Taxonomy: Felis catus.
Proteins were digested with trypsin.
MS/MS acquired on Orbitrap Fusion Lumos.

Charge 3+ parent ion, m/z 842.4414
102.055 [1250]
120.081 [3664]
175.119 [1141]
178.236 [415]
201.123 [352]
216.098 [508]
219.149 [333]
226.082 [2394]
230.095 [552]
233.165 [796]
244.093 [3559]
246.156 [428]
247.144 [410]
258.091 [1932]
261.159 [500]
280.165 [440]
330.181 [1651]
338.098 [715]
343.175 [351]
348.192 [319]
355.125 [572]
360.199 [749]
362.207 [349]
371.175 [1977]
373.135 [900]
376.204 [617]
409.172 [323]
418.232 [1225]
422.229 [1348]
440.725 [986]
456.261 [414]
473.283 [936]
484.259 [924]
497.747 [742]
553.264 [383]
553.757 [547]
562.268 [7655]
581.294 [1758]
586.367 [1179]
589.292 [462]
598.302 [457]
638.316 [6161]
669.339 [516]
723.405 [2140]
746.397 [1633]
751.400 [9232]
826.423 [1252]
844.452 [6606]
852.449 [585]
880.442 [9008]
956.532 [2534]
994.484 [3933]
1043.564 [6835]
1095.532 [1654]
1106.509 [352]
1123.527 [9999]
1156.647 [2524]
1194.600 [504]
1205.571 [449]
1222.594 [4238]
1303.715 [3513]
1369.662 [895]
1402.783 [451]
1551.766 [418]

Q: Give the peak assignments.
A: 1123.527 -> b8, 751.400 -> b5, 880.442 -> b6, 1043.564 -> y9, 638.316 -> b4, 1222.594 -> b9, 994.484 -> b7, 120.081 -> imm F, 244.093 -> internal-EN, 1303.715 -> y11, 956.532 -> y8, 1156.647 -> y10, 226.082 -> internal-EN-18, 723.405 -> a5, 371.175 -> internal-LPC(cam), 258.091 -> internal-PC(cam), 581.294 -> b3, 1095.532 -> a8, 330.181 -> internal-FLS-18, 746.397 -> y6, 422.229 -> y7^2+, 826.423 -> y7-17, 102.055 -> imm E, 418.232 -> b2, 586.367 -> y5, 175.119 -> y1, 473.283 -> y4, 484.259 -> internal-LPC(cam)I, 373.135 -> internal-ENE, 1369.662 -> b10, 233.165 -> internal-FL-28, 360.199 -> y3, 852.449 -> a6, 355.125 -> internal-ENE-18, 230.095 -> internal-PC(cam)-28, 669.339 -> internal-PC(cam)ILNA, 216.098 -> internal-EN-28, 1194.600 -> a9, 261.159 -> internal-FL, 598.302 -> internal-PC(cam)ILN, 1402.783 -> y12, 1205.571 -> b9-17, 246.156 -> y2, 1551.766 -> b12-18, 247.144 -> internal-VF, 1106.509 -> b8-17, 201.123 -> internal-LS, 343.175 -> y3-17, 219.149 -> internal-VF-28, 348.192 -> internal-FLS

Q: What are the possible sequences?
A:
#1 (tmt)-GMYGIENEVFLSLPC(cam)ILNAR (prob. 99%)

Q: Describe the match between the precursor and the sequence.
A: By calculation the m/z is 842.4413, which means an error of +0.1 ppm.

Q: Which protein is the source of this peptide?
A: L-lactate dehydrogenase (LDHB, A0ABI7YQD8), residues 297 to 316.

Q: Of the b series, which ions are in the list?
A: b2, b3, b4, b5, b6, b7, b8, b9 and b10.